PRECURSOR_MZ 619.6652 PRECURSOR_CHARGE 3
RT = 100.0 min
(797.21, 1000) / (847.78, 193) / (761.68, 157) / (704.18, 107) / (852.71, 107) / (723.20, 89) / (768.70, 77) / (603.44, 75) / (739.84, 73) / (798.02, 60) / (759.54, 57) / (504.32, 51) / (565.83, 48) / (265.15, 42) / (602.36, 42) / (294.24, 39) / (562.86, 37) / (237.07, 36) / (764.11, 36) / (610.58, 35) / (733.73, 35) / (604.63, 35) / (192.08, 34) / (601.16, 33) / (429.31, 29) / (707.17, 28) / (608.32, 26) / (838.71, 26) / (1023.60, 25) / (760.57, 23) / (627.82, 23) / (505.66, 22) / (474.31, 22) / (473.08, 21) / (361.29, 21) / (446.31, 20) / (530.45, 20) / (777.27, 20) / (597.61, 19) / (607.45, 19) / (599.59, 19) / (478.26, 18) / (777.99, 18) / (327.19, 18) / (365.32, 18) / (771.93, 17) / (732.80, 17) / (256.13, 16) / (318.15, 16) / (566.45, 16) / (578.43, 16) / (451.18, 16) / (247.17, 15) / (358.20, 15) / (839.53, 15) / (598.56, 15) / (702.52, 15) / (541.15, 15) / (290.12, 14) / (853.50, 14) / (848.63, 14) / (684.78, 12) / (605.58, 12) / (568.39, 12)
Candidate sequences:
1) YTADYLADK[Carbamidomethyl]GVVPFLK	0.75
2) YTADYLAD[Carbamidomethyl]KGVVPFLK	0.10
These differ only in where the modification sits.
Protein match: Fructose-bisphosphate aldolase class 1 (fda, A6QK93)
Precursor neutral mass: 1855.974 Da
Peak identities (best match): {"a(2)": 237.07, "b(2)": 265.15, "y(8)++": 473.08, "y(4)": 504.32, "y(9)++": 530.45, "y(10)++": 565.83, "y(5)": 603.44, "y(5) 13C": 604.63, "b(11)++": 627.82, "y(12)++": 704.18, "y(7)": 759.54, "y(7) 13C": 760.57, "y(13)++": 761.68, "y(14)++": 797.21, "y(15)++": 847.78}

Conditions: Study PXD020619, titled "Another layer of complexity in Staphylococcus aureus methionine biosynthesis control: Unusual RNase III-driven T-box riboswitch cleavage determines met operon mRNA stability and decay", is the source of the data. The sample comes from Staphylococcus aureus subsp. aureus str. Newman. The sample: strain: Newman; material: cells; medium: chemically defined medium without methionine; treatment: methionine addition after methionine deprivation; dose: 10 mM methionine; time: 240 min after methionine addition; method: Orbitrap Elite, label-free. Digestion enzyme: trypsin. The technique used to fragment the peptides was CID. Expect fragment mass errors of up to 0.5 m/z.